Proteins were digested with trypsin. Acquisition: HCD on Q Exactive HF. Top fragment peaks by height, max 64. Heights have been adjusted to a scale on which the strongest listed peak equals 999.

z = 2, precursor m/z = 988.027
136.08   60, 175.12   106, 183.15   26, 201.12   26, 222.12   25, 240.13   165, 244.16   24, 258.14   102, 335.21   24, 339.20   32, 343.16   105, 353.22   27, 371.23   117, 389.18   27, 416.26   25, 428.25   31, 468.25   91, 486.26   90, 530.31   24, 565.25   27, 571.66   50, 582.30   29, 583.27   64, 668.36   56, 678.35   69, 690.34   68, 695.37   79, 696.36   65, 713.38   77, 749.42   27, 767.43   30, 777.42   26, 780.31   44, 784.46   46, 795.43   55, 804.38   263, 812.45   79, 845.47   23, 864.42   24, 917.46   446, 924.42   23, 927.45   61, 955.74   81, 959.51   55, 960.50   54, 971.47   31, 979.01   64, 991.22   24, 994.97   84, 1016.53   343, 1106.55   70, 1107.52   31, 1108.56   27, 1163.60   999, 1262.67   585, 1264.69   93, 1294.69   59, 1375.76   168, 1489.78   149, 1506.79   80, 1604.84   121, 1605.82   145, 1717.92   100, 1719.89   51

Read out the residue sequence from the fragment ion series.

With a charge of 2+, the precursor at m/z 988.027 amounts to 1974.039 Da as a neutral molecule.

y ladder from the C-terminus, baseline water + proton = 19.018:
y1 175.12: +156.10 = R
y3 416.26: +241.14 = a gap, perhaps L/I + Q
y4 530.31: +114.05 = N
y5 690.34: +160.03 = C(+57.02)
y6 804.38: +114.04 = N
y7 917.46: +113.08 = L/I
y8 1016.53: +99.07 = V
y9 1163.60: +147.07 = F
y10 1262.67: +99.07 = V
y11 1375.76: +113.09 = L/I
y12 1489.78: +114.02 = N
Step from the final y ion to the whole peptide (MH+): 485.27 = an unread stretch

b ladder from the N-terminus, baseline proton = 1.007:
b2 258.14: +257.13 = a gap, perhaps A + W, or E + K, or R + T
b3 371.23: +113.09 = L/I
b4 486.26: +115.03 = D
b6 713.38: +227.12 = a gap, perhaps A + R, or L/I + N, or Q + V
b7 812.45: +99.07 = V
b8 959.51: +147.06 = F

The steps fix (257.13 Da)LDNLVFVLNC[Carbamidomethyl]N(241.14 Da)R, where a mass stands for residues that they leave open. L is written for L/I.

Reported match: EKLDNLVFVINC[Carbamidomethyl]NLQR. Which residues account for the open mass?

- EK: calculated 257.138, observed 257.13
- LQ: calculated 241.143, observed 241.14
Total: 1974.036 Da calculated, 1974.039 Da from the precursor.

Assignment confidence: confident, 99%
Ion assignments: 175.12 (y1); 416.26 (y3); 530.31 (y4); 690.34 (y5); 804.38 (y6); 917.46 (y7); 1016.53 (y8); 1163.60 (y9); 582.30 (y9^2); 1262.67 (y10); 1375.76 (y11); 1489.78 (y12); 1604.84 (y13); 1717.92 (y14); 258.14 (b2); 371.23 (b3); 486.26 (b4); 713.38 (b6); 812.45 (b7); 959.51 (b8); 240.13 (b2-18); 353.22 (b3-18); 468.25 (b4-18); 583.27 (b5-17); 695.37 (b6-18); 696.36 (b6-17); 795.43 (b7-17); 784.46 (a7); 979.01 (parent-18^2); 343.16 (int LDN)